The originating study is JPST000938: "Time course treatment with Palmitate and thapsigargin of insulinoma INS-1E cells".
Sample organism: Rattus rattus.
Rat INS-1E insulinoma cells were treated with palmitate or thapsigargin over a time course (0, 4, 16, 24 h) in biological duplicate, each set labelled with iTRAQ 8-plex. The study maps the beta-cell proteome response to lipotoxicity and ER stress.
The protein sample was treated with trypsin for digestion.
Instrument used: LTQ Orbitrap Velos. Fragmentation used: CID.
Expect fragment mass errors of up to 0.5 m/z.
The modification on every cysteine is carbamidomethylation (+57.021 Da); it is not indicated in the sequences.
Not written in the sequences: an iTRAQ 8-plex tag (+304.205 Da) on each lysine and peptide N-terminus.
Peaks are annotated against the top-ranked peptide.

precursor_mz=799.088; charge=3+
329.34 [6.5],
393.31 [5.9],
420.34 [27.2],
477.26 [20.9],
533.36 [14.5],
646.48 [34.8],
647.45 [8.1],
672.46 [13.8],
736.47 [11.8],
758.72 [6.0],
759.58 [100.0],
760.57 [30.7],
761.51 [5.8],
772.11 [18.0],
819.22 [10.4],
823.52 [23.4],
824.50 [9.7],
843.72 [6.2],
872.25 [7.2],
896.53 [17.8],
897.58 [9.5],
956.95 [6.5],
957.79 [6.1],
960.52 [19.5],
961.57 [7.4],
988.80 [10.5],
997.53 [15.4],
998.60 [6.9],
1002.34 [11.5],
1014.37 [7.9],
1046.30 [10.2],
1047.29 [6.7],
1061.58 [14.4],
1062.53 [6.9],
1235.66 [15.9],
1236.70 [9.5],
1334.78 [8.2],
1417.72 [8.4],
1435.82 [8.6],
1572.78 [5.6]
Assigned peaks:
| m/z | ion |
|---|---|
| 393.31 | y3 |
| 420.34 | b1 |
| 533.36 | b2 |
| 646.48 | b3 |
| 647.45 | b3 13C |
| 736.47 | y6 |
| 759.58 | b4 |
| 760.57 | b4 13C |
| 819.22 | y14^2+ |
| 823.52 | y7 |
| 824.50 | y7 13C |
| 872.25 | b13-H2O^2+ |
| 960.52 | y8 |
| 961.57 | y8 13C |
| 988.80 | y17^2+ |
| 1002.34 | b15^2+ |
| 1061.58 | y9 |
| 1062.53 | y9 13C |
| 1235.66 | b8 |
| 1236.70 | b8 13C |
| 1334.78 | b9 |
| 1435.82 | b10 |
| 1572.78 | b11 |
Best match: DIILPTYDVTHSTLEAM[+15.9949]R, probability 99%
Monoisotopic mass: 2394.2408 Da
Bonds covered: 10 of 17
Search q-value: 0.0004
Protein match: Protein O-glucosyltransferase 3 (Poglut3, Q566E5)
Position in protein: 271-288
Order taken from the database: P5-D8, T13-E15, A16-R18